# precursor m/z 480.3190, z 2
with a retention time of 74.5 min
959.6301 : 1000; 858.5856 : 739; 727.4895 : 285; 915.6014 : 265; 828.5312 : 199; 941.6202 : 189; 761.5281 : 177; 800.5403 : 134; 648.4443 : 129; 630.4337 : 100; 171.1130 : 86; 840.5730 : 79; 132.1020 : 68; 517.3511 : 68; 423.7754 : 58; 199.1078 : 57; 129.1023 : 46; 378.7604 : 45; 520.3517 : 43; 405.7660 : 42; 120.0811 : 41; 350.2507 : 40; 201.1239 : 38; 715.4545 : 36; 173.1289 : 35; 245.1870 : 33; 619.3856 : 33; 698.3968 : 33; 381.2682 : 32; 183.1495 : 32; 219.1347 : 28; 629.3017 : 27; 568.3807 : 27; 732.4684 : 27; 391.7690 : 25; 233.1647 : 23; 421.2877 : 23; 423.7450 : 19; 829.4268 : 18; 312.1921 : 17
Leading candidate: TPLKKFLL
Posterior probability: 0.99
Mods: none | Chemical formula: C48H82N10O10 | Theoretical neutral mass: 958.6215 Da | Precursor error: +2.0 ppm | Bond coverage: 7 of 7 | From protein: Long-chain-fatty-acid--CoA ligase 5 (ACSL5, Q9ULC5) | Position in protein: 368-375 | Taxon: Homo sapiens
Ion assignments:
959.6301 : 1000 "precursor"; 858.5856 : 739 "y7"; 727.4895 : 285 "PLKKFL internal"; 915.6014 : 265 "?"; 828.5312 : 199 "b7"; 941.6202 : 189 "?"; 761.5281 : 177 "y6"; 800.5403 : 134 "a7"; 648.4443 : 129 "y5"; 630.4337 : 100 "?"; 171.1130 : 86 "a2"; 840.5730 : 79 "?"; 132.1020 : 68 "y1"; 517.3511 : 68 "LKKF internal"; 423.7754 : 58 "?"; 199.1078 : 57 "b2"; 129.1023 : 46 "?"; 378.7604 : 45 "?"; 520.3517 : 43 "y4"; 405.7660 : 42 "b7-H2O++"; 120.0811 : 41 "imm. F"; 350.2507 : 40 "?"; 201.1239 : 38 "?"; 715.4545 : 36 "b6"; 173.1289 : 35 "?"; 245.1870 : 33 "y2"; 619.3856 : 33 "?"; 698.3968 : 33 "?"; 381.2682 : 32 "y6++"; 183.1495 : 32 "?"; 219.1347 : 28 "?"; 629.3017 : 27 "?"; 568.3807 : 27 "b5"; 732.4684 : 27 "?"; 391.7690 : 25 "?"; 233.1647 : 23 "?"; 421.2877 : 23 "?"; 423.7450 : 19 "?"; 829.4268 : 18 "?"; 312.1921 : 17 "b3"

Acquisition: The sample originates from Homo sapiens. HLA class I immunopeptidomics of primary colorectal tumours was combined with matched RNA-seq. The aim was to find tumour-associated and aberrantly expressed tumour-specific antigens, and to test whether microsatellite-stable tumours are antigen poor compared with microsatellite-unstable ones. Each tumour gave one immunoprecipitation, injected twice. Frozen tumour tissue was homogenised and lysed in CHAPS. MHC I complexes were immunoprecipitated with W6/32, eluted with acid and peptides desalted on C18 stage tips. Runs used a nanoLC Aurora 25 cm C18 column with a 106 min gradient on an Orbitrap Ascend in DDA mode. Experimental condition: material: primary tumor tissue (colon); clinical group: colorectal adenocarcinoma; extract: HLA class I peptides (W6/32 immunoprecipitation). Keep in mind that nobody digested this sample with a protease before measuring it. Run on Orbitrap Ascend.